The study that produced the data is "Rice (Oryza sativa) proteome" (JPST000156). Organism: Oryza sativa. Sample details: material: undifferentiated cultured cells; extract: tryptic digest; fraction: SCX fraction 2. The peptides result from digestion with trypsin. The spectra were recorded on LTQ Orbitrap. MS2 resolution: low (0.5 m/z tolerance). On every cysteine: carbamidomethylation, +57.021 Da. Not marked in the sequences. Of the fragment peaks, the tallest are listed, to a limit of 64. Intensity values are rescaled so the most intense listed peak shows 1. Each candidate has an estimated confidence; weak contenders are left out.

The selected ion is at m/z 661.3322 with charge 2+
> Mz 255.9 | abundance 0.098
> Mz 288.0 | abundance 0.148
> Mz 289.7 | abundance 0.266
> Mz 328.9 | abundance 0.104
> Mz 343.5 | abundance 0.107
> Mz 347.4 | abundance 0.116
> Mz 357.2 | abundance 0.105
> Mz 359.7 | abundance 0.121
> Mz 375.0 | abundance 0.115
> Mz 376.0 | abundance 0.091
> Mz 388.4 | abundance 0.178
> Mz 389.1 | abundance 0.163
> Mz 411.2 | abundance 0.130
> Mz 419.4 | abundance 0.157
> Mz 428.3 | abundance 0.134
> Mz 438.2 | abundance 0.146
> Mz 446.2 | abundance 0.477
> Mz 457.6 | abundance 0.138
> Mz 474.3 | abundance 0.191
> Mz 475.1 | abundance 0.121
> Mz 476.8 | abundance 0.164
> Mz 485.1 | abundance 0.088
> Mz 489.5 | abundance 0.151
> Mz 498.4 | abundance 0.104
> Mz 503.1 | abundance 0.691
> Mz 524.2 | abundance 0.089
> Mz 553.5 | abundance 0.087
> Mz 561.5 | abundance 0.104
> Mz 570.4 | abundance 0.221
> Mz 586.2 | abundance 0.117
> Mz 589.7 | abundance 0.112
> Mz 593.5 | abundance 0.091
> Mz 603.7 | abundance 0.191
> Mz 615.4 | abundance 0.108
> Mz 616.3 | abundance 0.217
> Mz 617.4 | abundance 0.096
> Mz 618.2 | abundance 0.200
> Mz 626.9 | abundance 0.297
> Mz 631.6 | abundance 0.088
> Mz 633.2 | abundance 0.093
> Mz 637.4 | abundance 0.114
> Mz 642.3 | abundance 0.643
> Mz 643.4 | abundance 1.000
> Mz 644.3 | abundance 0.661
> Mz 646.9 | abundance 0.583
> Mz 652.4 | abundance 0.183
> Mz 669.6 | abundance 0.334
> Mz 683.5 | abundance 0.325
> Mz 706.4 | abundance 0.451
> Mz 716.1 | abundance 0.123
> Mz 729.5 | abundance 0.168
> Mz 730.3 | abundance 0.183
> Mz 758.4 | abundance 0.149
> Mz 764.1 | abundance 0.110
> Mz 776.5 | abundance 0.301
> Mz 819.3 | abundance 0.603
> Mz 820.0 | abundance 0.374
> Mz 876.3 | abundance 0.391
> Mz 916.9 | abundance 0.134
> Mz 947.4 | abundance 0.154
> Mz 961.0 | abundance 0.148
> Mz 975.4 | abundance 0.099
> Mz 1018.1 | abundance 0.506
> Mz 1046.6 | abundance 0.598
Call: DCAGVILFAAER
Estimated probability: 99%
Modifications: only the fixed ones; Chemical formula: C57H92N16O18S; Mass error: +0.2 ppm; Cleavages seen: 7 of 11; From protein: Isovaleryl-CoA dehydrogenase, mitochondrial (Os05g0125500, Q75IM9); Organism: Oryza sativa; Observed mass: 1320.650 Da; Stretches of unproven order: D1-C2, G4-V5, A10-R12
Annotation: 375.0 -> y3, 446.2 -> y4, 485.1 -> b5-H2O, 503.1 -> b5, 616.3 -> b6, 617.4 -> b6 13C, 652.4 -> precursor-H2O++, 706.4 -> y6, 729.5 -> b7, 819.3 -> y7, 876.3 -> b8, 947.4 -> b9, 975.4 -> y9, 1046.6 -> y10